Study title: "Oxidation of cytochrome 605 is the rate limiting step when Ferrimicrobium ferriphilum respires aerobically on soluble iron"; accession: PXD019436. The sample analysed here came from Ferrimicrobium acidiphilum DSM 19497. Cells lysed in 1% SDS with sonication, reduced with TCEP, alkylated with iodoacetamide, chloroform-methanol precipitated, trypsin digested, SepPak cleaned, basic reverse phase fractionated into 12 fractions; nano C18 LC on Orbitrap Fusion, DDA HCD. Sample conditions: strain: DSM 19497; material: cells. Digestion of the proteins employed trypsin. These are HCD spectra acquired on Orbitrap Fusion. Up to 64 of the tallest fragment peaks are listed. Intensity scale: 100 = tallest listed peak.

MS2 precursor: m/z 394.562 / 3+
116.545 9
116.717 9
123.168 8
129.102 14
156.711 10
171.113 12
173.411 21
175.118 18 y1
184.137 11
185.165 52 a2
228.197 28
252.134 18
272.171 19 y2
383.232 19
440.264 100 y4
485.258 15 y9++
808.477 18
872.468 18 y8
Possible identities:
#1 VIPTALM(ox)PAPR [0.99]
Elemental formula: C53H92N14O14S; Neutral mass: 1180.664 Da; Order not shown by the fragments: V1-I2, T4-M7, P8-A9